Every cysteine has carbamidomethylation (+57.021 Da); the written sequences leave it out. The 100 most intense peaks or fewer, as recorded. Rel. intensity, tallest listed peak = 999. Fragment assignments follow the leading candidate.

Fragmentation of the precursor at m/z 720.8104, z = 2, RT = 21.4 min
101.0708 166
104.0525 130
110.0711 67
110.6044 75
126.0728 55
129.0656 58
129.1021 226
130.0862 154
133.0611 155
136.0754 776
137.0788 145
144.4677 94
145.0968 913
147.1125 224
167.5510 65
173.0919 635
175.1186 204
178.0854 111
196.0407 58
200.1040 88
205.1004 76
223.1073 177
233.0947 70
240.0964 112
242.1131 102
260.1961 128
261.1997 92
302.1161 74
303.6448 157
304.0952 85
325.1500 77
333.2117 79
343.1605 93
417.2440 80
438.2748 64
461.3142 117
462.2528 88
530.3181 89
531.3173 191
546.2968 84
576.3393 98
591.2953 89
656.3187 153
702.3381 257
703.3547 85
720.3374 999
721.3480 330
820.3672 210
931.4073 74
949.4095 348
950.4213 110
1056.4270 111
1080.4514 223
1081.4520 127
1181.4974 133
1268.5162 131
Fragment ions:
* 104.0525 = imm(M)
* 129.1021 = y1-H2O
* 130.0862 = y1-NH3
* 145.0968 = a2
* 147.1125 = y1
* 173.0919 = b2
* 205.1004 = int. TM-CO
* 233.0947 = int. TM
* 242.1131 = b3-H2O
* 333.2117 = y3
* 343.1605 = b4-H2O
* 462.2528 = y4
* 591.2953 = y5
* 820.3672 = y7
* 931.4073 = y8-H2O
* 949.4095 = y8
* 950.4213 = y8 M+1
* 1080.4514 = y9
* 1081.4520 = y9 M+1
* 1181.4974 = y10
* 1268.5162 = y11
Match: TASTMENDEESVK
Match confidence: confident
Runners-up: none found
Modified residues: none
Molecular formula: C56H93N15O27S
Share of listed intensity explained: 43%
Taxon: Homo sapiens

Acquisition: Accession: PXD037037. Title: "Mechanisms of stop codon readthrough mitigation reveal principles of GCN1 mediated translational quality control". Organisms in this study: Caenorhabditis elegans and Homo sapiens. The enzyme used for digestion was trypsin. The instrument was Q Exactive HF, and the fragmentation method was HCD.